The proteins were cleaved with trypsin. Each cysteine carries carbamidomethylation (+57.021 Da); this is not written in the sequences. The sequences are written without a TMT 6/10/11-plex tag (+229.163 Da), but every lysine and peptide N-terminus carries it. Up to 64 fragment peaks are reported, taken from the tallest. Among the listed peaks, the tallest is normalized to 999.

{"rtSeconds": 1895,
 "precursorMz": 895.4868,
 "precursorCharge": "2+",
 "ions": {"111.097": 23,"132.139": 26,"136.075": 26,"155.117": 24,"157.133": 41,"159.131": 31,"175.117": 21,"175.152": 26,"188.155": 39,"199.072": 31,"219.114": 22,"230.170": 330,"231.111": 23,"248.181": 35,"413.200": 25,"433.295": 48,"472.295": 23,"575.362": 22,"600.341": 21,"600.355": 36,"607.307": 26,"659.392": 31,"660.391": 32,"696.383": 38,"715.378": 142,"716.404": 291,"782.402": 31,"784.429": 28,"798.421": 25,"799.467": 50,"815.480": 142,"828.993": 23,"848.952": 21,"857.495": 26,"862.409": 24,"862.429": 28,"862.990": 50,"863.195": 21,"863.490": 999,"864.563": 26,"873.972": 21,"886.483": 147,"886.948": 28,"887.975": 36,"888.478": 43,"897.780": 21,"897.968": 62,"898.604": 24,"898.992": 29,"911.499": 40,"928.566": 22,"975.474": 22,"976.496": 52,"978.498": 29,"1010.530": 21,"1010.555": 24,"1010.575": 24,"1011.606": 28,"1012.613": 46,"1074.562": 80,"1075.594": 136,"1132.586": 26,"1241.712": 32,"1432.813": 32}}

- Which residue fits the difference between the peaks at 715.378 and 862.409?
  Observed difference: 147.031. Matching residue: methionine (M) with oxidation. Residue mass: 147.035.

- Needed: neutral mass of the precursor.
  In daltons, 1788.959, from (m/z − 1.00728) × 2.

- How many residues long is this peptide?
  The peptide is 12 residues long.

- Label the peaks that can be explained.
  y2 +GK at 433.295, y4 +PE at 659.392, y5 +G at 716.404, y6 +V at 815.480, y7 +I at 928.566, y8 +M[+15.9949] at 1075.594, b2 +EL at 472.295, b3 +Q at 600.355, b4 +D at 715.378, b5 +M[+15.9949] at 862.409, b7 +IV at 1074.562, b6-CH4SO at 911.499, precursor-CH4SO^2 at 863.490, precursor-H2O^2 at 886.483, whole tag at 230.170

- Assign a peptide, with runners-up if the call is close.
  1. ELQDM[+15.9949]IVGPEGK (confidence 99%)

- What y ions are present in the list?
  y2, y4, y5, y6, y7 and y8.